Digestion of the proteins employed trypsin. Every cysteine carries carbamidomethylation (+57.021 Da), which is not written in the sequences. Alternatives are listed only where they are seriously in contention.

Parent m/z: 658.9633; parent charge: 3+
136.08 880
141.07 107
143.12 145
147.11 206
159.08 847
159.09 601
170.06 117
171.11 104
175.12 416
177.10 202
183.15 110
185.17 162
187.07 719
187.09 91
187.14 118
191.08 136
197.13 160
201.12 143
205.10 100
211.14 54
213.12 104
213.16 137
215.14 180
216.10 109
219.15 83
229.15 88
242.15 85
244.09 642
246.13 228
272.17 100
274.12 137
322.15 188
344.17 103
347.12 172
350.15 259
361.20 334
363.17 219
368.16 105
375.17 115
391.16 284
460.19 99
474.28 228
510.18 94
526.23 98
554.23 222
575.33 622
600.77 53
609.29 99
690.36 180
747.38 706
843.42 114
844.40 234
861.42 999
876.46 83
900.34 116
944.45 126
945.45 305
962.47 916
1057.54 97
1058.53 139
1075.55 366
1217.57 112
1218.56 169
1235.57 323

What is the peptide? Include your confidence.
DAGFYWCLTNGDTLWR
Posterior probability: 99%

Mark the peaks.
Y immonium at 136.08 | a2 at 159.08 | W immonium at 159.09 | y1 at 175.12 | int. GF-28 at 177.10 | b2 at 187.07 | int. LT-28 at 187.14 | int. LT-18 at 197.13 | int. GF at 205.10 | int. LT at 215.14 | a3 at 216.10 | b3 at 244.09 | int. CL-28 at 246.13 | int. CL at 274.12 | int. YW-28 at 322.15 | y2-17 at 344.17 | int. WC at 347.12 | int. YW at 350.15 | y2 at 361.20 | a4 at 363.17 | int. GFY at 368.16 | int. CLT at 375.17 | b4 at 391.16 | y3 at 474.28 | int. YWC at 510.18 | a5 at 526.23 | b5 at 554.23 | y4 at 575.33 | y10-18^2 at 609.29 | y5 at 690.36 | y6 at 747.38 | y7-17 at 844.40 | y7 at 861.42 | b7 at 900.34 | y8-18 at 944.45 | y8-17 at 945.45 | y8 at 962.47 | y9-18 at 1057.54 | y9-17 at 1058.53 | y9 at 1075.55 | y10-18 at 1217.57 | y10-17 at 1218.56

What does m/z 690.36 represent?
For m/z 690.36, the assignment is y5: the last 5 residues (DTLWR), charge 1+.

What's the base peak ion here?
Peak m/z 861.42 -> y7: the last 7 residues (NGDTLWR), charge 1+.

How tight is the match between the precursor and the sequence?
-2.5 ppm, based on a calculated m/z of 658.9650.

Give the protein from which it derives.
Polymeric immunoglobulin receptor (PIGR, P01833, Homo sapiens), residues 435 to 450.